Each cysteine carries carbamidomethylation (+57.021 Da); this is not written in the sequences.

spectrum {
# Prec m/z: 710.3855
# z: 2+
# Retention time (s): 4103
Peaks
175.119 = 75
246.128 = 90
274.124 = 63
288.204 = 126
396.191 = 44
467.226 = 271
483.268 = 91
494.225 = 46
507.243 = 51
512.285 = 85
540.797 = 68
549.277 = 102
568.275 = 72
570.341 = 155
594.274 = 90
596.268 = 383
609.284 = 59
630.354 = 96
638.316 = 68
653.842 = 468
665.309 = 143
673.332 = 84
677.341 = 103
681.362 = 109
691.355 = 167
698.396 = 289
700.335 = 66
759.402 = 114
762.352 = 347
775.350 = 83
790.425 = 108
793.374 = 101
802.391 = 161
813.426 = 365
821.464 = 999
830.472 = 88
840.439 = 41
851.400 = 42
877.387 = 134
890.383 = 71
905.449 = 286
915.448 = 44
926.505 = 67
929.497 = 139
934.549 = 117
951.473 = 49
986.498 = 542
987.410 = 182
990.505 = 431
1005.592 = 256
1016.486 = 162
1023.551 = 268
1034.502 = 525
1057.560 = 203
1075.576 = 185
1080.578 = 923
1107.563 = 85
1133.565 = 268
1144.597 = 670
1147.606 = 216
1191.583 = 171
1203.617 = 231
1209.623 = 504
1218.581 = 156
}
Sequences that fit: {"IPEGPIDQGPAIGR": "confident"}
PTMs: none
Elemental formula: C62H102N18O20
Precursor error: +3.3 ppm
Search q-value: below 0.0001
Species: Homo sapiens
Observed mass: 1418.756 Da
Ions assigned: 1080.578 = y11, 986.498 = b10-H2O, 1209.623 = y12, 653.842 = y13 2+, 813.426 = y8, 698.396 = y7, 1023.551 = y10, 570.341 = y6, 681.362 = y7-NH3, 512.285 = y10 2+, 175.119 = y1, 540.797 = y11 2+, 926.505 = y9

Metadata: The study covers Homo sapiens and Toxoplasma gondii RH. Sample details: strain: RH AP2XII-1 mAID / AP2XI-2 mAID; material: infected human foreskin fibroblast cells; genotype: AP2XII-1 and AP2XI-2 conditional double knockdown (auxin-inducible degron); treatment: indole-3-acetic acid (AP2 depletion); time: 48 h; medium: DMEM with 10% fetal bovine serum. Enzyme used for proteolysis: trypsin. Acquisition was done on Q Exactive HF.